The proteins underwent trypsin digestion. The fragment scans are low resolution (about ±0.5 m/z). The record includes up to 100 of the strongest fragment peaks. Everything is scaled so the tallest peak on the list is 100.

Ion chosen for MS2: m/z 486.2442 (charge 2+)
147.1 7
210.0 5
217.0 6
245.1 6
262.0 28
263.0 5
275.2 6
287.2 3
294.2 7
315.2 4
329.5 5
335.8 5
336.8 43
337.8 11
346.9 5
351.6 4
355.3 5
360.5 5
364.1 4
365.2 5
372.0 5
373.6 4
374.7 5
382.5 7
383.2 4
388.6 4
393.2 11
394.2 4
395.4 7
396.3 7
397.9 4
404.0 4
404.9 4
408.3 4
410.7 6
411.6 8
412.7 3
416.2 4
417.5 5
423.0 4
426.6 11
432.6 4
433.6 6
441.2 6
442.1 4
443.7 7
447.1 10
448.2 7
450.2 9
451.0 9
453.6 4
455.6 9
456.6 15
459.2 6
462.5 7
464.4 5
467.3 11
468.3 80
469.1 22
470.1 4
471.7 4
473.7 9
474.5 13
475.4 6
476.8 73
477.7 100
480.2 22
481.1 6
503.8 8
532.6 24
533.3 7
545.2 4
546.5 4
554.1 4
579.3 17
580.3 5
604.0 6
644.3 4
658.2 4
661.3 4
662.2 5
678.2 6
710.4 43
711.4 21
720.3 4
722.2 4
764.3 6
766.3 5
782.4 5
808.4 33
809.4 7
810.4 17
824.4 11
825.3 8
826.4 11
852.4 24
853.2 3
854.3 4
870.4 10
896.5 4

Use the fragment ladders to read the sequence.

The precursor has m/z 486.2442 and charge 2+, which gives a neutral mass of 970.474 Da.

In the y series, reading runs from the C-terminus and begins at water plus a proton (19.018):
y1 147.1: +128.1 = K/Q
y2 294.2: +147.1 = F
y3 480.2: +186.0 = W
y4 579.3: +99.1 = V
y5 710.4: +131.1 = M
y6 824.4: +114.0 = N
From the last y ion to the whole peptide (MH+): 147.1 = F

With a proton (1.007) as the starting point, the b ladder from the N-terminus reads:
b2 262.0: +261.0 = perhaps C(+57.02) + T, or F + N, or M(+15.99) + N (order unknown)
b3 393.2: +131.2 = M

The matching peptide is FNMVWFK; 970.473 Da is its calculated mass. The steps do not tell K from Q, so the letters chosen there are not shown by the ladders.

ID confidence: near certain
Peak identities:
ion	m/z
y1	147.1
b2-NH3	245.1
b2	262.0
y2	294.2
a3	365.2
b3	393.2
b3 isotope	394.2
p-H2O(2+)	476.8
y3	480.2
y3 isotope	481.1
y4	579.3
y4 isotope	580.3
b5-NH3	661.3
y5	710.4
y5 isotope	711.4
b6-NH3	808.4
b6-NH3 isotope	809.4
y6	824.4